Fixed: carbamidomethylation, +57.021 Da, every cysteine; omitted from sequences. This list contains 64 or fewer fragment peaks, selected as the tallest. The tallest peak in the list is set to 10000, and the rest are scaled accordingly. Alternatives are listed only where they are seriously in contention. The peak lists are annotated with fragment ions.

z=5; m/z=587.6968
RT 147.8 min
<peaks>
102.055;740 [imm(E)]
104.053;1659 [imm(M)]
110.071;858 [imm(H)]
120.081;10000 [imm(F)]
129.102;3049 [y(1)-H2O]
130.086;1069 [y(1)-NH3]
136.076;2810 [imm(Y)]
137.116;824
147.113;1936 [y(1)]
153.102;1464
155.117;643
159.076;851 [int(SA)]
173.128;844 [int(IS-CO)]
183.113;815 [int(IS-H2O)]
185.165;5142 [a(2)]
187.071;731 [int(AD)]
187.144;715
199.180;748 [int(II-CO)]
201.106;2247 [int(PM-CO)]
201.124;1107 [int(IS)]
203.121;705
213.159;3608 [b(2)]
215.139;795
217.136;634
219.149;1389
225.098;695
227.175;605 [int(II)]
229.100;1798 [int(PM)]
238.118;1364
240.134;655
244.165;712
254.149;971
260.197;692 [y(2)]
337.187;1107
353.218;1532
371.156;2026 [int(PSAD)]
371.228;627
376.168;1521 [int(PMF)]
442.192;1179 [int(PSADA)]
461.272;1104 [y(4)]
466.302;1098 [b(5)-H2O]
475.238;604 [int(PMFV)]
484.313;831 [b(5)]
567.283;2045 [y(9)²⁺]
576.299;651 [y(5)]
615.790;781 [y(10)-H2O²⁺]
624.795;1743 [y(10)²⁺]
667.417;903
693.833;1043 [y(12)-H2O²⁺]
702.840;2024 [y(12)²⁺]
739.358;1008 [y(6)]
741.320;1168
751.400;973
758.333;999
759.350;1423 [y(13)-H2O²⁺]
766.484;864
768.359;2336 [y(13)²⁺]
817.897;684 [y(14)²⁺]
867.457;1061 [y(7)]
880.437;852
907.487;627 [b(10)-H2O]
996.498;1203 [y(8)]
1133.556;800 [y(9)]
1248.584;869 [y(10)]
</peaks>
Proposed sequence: VIISAPSADAPMFVMGVN(+0.98)HEKYDNSLK
Estimated probability: 0.99
Lower-ranked matches: none in contention
Modifications: deamidation on N18
Molecular formula: C130H204N32O41S2
Bond coverage: 14 of 26
Protein's organism: Homo sapiens
Observed mass: 2933.448 Da
Residues whose order the peaks leave open: V1-I2, I3-A5, P6-F13, G16-V17, N24-S25

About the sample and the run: organism=Homo sapiens. Conditions of this sample: material: breast tumour tissue (FFPE) spiked with super-SILAC mix. The digestion used trypsin. Fragmented by HCD.